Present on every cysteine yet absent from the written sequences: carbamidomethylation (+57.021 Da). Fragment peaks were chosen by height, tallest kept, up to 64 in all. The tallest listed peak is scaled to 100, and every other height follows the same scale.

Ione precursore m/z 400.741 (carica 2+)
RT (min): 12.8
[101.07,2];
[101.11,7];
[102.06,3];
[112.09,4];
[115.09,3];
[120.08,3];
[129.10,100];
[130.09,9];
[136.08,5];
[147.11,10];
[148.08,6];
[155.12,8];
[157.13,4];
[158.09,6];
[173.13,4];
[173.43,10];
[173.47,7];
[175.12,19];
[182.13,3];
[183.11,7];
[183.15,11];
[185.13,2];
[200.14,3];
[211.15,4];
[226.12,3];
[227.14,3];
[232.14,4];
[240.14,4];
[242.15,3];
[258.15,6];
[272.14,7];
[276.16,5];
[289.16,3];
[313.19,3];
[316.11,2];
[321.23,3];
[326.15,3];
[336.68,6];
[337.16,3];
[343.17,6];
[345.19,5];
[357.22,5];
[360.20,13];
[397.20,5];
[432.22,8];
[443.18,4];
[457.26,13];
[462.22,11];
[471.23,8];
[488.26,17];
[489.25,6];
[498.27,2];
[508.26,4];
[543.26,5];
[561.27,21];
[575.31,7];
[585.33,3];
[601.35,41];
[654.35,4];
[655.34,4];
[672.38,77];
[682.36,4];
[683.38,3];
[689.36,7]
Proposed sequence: KALQANR, very high, 99%
Formula: C33H61N13O10 | Calculated monoisotopic mass: 799.4664 Da | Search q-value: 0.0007
Ion assignments:
m/z 672.38: y6
m/z 601.35: y5
m/z 175.12: y1
m/z 488.26: y4
m/z 360.20: y3
m/z 471.23: y4-NH3
m/z 101.11: a1
m/z 183.11: b2-NH3
m/z 272.14: y2-NH3
m/z 158.09: y1-NH3
m/z 343.17: y3-NH3
m/z 112.09: R-NH3 immonium
m/z 655.34: y6-NH3
m/z 289.16: y2
m/z 313.19: ALQ internal
m/z 200.14: b2
m/z 182.13: b2-H2O

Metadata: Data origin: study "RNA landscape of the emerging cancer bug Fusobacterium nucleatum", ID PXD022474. The sample is from Fusobacterium nucleatum subsp. nucleatum ATCC 23726. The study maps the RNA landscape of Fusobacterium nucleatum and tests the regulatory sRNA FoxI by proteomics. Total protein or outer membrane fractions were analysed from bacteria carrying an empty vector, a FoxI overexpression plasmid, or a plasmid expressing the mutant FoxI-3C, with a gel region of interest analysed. Digestion was done with trypsin. Note that the data were acquired on Orbitrap Fusion with HCD fragmentation.